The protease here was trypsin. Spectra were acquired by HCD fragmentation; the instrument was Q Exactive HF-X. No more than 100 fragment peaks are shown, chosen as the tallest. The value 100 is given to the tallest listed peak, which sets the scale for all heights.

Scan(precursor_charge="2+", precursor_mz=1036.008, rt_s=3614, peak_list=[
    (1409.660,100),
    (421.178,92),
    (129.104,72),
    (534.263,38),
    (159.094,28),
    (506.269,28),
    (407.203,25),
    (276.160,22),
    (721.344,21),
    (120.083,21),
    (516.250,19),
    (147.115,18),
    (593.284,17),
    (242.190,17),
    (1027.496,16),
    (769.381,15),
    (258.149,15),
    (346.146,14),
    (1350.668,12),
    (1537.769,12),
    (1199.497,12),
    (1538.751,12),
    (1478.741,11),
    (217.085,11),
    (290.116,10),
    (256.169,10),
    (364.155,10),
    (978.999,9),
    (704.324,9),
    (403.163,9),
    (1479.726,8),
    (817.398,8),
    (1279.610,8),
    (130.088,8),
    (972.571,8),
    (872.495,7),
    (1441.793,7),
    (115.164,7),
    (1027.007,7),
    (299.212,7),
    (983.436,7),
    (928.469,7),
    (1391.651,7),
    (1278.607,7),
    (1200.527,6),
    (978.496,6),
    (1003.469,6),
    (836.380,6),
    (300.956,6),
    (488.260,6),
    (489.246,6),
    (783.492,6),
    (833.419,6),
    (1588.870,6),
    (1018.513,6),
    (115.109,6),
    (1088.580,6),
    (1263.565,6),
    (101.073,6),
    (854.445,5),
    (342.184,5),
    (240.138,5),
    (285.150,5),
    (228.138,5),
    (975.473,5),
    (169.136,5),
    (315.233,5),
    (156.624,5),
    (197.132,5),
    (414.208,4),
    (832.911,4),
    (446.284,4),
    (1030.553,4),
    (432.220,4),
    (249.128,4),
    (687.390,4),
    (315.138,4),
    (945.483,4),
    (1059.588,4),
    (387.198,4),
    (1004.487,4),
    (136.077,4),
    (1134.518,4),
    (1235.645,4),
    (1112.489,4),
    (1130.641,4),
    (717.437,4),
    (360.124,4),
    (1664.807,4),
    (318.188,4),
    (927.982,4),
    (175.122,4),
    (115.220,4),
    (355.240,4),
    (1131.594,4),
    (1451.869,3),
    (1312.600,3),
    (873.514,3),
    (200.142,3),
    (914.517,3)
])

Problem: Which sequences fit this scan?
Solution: DTFGLKPISEFDQWMEK (99%)

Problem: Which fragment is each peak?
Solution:
147.12,y1
276.16,y2
407.20,y3
593.28,y4
721.34,y5
836.38,y6
983.44,y7
1112.49,y8
1312.60,y10
1409.66,y11
1537.77,y12
769.38,y12²⁺
854.45,y14²⁺
927.98,y15²⁺
978.50,y16²⁺
217.09,b2
364.16,b3
421.18,b4
534.26,b5
872.50,b8
1088.58,b10
1235.65,b11
1350.67,b12
1478.74,b13
1664.81,b14
832.91,b14²⁺
129.10,y1-H2O
130.09,y1-NH3
258.15,y2-H2O
704.32,y5-NH3
1391.65,y11-H2O
346.15,b3-H2O
403.16,b4-H2O
516.25,b5-H2O
506.27,a5
1027.01,precursor-H2O²⁺
1027.50,precursor-NH3²⁺
242.19,int. LK
249.13,int. TF
299.21,int. GLK
318.19,int. FGL
446.28,int. FGLK
101.07,Imm-Q
120.08,Imm-F
159.09,Imm-W
833.42,b14²⁺+i
979.00,y16²⁺+i

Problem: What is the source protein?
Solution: Ethanolamine ammonia-lyase large subunit (eutB, A0A1D2LK93, Brochothrix thermosphacta), residues 417 to 433.

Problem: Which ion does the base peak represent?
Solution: Identity of m/z 1409.660: y11 - the last 11 residues (PISEFDQWMEK), charge 1+.

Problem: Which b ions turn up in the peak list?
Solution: b2, b3, b4, b5, b8, b10, b11, b12, b13 and b14.

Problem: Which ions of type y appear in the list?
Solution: y1, y2, y3, y4, y5, y6, y7, y8, y10, y11, y12, y14, y15 and y16.